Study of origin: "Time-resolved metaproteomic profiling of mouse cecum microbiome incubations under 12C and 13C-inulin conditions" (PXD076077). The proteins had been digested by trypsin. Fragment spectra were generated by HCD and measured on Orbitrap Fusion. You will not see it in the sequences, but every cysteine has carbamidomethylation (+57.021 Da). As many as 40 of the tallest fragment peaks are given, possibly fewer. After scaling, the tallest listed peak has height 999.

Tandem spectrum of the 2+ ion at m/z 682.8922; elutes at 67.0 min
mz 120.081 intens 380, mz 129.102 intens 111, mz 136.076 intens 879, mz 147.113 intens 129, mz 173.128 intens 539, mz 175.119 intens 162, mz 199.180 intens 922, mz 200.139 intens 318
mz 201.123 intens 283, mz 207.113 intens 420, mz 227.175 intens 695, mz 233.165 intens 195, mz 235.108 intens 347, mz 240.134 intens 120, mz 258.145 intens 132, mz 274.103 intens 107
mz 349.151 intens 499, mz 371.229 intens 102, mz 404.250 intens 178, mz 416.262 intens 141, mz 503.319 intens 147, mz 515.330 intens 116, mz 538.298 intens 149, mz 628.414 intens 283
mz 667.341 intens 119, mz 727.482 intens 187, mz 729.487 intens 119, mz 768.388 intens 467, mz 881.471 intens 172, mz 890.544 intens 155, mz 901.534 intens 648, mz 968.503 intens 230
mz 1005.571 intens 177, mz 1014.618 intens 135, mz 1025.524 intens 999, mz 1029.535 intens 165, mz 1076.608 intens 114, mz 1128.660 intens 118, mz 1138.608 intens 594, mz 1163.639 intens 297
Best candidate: LLIGSITEYVTR
Posterior probability: 0.99
PTMs: none
Chemical formula: C62H105N15O19
Calculated mass: 1363.7711 Da
Bond coverage: 8 of 11
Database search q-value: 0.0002
Residues the ladder does not order: Y9-T11
Assignments: 175.119 y1, 538.298 y4, 667.341 y5, 768.388 y6, 881.471 y7, 968.503 y8, 1025.524 y9, 1138.608 y10, 227.175 b2, 199.180 a2, 173.128 int. SI-28, 201.123 int. SI, 240.134 int. IGS-18, 258.145 int. IGS, 371.229 int. LIGS, 136.076 Imm-Y
Looks chimeric with: YANIGDIIVASVK (2+), giving 147.113 y1, 235.108 b2, 349.151 b3, 404.250 y4, 503.319 y5, 729.487 y7, 901.534 y9, 1014.618 y10, 1128.660 y11